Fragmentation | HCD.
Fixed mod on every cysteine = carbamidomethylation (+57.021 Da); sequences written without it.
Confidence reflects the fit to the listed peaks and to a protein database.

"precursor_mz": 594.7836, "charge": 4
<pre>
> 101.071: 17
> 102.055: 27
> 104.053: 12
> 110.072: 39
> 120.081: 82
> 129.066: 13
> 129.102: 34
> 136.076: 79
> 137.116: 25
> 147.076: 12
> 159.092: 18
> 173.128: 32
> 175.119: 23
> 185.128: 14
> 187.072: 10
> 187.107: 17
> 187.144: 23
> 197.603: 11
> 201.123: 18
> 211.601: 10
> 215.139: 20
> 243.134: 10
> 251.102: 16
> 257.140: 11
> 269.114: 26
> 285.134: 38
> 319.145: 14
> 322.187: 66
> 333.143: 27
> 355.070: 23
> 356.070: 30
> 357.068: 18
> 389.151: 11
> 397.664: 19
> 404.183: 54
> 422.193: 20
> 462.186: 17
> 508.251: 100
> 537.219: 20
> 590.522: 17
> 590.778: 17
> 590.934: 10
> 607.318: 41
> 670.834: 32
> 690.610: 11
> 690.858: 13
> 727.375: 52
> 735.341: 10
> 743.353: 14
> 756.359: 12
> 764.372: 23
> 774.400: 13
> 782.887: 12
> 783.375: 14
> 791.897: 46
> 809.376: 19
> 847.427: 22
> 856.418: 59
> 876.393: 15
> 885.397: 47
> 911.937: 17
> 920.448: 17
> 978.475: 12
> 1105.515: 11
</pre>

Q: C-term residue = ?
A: It is arginine (R).

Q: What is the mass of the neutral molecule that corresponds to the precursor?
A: Evaluating 4 × (m/z − 1.00728) gives 2375.105 Da.

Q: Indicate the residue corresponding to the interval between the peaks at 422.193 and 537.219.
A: The two peaks differ by 115.026; this matches asparagine (N) with deamidation, residue mass 115.027.

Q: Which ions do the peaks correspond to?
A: 175.119 y1 +R, 322.187 y2 +F, 508.251 y4 +GE, 607.318 y5 +V, 809.376 y7 +SD, 670.834 y11(2+), 727.375 y12(2+) +L, 791.897 y13(2+) +E, 856.418 y14(2+) +E, 920.448 y15(2+) +Q, 285.134 b2 +HF, 422.193 b3 +H, 211.601 b3(2+), 537.219 b4 +N(+0.98), 269.114 b4(2+), 333.143 b5(2+) +Q, 397.664 b6(2+) +E, 462.186 b7(2+) +E, 885.397 b14(2+), 782.887 y13-H2O(2+), 911.937 y15-NH3(2+), 404.183 b3-H2O, 389.151 b6-NH3(2+), 876.393 b14-H2O(2+), 257.140 a2, 590.522 p-NH3(4+), 187.072 int GE, 215.139 int EL-CO, 243.134 int EL, 101.071 Q immonium, 102.055 E immonium, 110.072 H immonium, 120.081 F immonium, 590.778 p-NH3(4+) 13C

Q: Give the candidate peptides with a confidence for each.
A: HFHN(+0.98)QEELLRFDSDVGEFR
Match confidence: secure, 99%

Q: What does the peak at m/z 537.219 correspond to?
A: m/z 537.219: b4, the first 4 residues (HFHN), charge 1+.